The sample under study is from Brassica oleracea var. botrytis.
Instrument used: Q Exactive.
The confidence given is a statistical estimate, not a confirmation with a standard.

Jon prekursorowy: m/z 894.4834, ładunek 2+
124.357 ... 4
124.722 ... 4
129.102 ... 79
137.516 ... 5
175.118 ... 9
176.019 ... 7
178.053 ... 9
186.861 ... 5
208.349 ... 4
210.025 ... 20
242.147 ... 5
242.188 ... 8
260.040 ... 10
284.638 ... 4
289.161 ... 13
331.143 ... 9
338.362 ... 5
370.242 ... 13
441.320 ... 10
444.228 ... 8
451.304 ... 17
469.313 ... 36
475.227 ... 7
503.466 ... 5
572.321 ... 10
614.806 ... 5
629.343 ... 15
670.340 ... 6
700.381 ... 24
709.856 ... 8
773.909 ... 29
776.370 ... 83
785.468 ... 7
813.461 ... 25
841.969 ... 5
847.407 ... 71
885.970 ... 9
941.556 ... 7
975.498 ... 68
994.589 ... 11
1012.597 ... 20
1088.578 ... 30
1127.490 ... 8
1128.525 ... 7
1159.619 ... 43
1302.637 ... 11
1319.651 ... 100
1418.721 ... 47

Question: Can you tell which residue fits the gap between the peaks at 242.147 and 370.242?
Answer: A gap of 128.095 fits lysine (K), residue mass 128.095.

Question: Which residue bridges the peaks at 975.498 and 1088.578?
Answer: Measured gap 113.080 versus residue mass 113.084: a match to leucine or isoleucine (L/I).

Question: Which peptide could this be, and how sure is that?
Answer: AGIKVC(cam)AIKAPGFGENR
Confidence: near certain

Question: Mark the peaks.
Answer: y1 (175.12), y2 (289.16), y4 (475.23), y7 (776.37), y8 (847.41), y9 (975.50), y10 (1088.58), y11 (1159.62), y12 (1319.65), y13 (1418.72), y13^2 (709.86), y14^2 (773.91), b3 (242.15), b4 (370.24), b5 (469.31), b6 (629.34), b7 (700.38), b8 (813.46), b9 (941.56), b10 (1012.60), y12-NH3 (1302.64), b5-H2O (451.30), b10-H2O (994.59), a5 (441.32), a8 (785.47), precursor-NH3^2 (885.97), int. IK (242.19), int. VC(cam)A (331.14), int. VC(cam)AI (444.23)

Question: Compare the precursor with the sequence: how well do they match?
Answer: The mass error is +0.6 ppm, as the calculated m/z is 894.4829.